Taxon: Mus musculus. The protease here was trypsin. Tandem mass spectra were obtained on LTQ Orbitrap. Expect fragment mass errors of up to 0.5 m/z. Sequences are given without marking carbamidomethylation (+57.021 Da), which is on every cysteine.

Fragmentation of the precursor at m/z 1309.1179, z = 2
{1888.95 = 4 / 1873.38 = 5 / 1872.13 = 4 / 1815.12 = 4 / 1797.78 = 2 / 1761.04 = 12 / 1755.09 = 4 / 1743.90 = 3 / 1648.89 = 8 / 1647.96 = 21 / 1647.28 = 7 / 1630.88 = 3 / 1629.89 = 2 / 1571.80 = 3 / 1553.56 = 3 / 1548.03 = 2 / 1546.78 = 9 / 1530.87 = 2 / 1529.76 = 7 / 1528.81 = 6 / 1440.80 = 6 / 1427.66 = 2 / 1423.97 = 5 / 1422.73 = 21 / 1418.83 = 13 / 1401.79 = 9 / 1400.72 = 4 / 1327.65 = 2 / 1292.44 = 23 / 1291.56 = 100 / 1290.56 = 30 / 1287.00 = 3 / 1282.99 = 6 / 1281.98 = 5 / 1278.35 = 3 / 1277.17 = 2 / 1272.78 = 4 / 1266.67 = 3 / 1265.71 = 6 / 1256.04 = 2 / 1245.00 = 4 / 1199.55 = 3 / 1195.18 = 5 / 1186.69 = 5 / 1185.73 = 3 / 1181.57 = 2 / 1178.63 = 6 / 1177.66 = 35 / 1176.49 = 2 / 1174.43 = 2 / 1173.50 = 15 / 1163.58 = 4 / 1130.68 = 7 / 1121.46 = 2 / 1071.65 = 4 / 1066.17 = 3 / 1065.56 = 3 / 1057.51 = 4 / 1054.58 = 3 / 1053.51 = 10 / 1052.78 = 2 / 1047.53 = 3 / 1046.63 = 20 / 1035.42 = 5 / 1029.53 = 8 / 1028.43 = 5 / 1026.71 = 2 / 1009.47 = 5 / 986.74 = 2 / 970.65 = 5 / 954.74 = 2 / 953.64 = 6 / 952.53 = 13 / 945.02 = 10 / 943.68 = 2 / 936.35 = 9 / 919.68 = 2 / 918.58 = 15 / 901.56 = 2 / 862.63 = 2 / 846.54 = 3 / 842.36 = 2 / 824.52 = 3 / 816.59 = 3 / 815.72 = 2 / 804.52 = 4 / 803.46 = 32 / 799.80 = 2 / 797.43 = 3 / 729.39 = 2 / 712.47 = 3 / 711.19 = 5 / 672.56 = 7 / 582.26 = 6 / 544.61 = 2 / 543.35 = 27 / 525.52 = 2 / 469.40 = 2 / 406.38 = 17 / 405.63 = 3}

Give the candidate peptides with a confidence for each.
EVEELEQLTQQLMQDMEHPQR(+6)
Conf.: 99%

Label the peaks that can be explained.
m/z 1177.66: y9
m/z 803.46: y6
m/z 1290.56: y10
m/z 543.35: y4
m/z 1422.73: b12-H2O
m/z 1647.96: y13
m/z 1046.63: y8
m/z 406.38: y3
m/z 918.58: y7
m/z 952.53: b8-H2O
m/z 1418.83: y11
m/z 1761.04: y14
m/z 1053.51: b9-H2O
m/z 945.02: y15++
m/z 1546.78: y12
m/z 936.35: y15-H2O++
m/z 1401.79: y11-NH3
m/z 1029.53: y8-NH3
m/z 1648.89: y13 iso1
m/z 672.56: y5
m/z 1529.76: y12-NH3
m/z 1178.63: y9 iso1
m/z 1440.80: b12
m/z 1528.81: y12-H2O
m/z 970.65: b8
m/z 1888.95: y15
m/z 1815.12: b15
m/z 804.52: y6 iso1
m/z 1071.65: b9
m/z 1400.72: y11-H2O
m/z 1272.78: y10-H2O
m/z 1630.88: y13-NH3
m/z 1571.80: b13
m/z 1743.90: y14-NH3
m/z 1047.53: y8 iso1
m/z 919.68: y7 iso1
m/z 469.40: b4-H2O
m/z 1327.65: b11
m/z 1629.89: y13-H2O
m/z 1530.87: y12-NH3 iso1
m/z 901.56: y7-NH3
m/z 525.52: y4-H2O
m/z 729.39: b6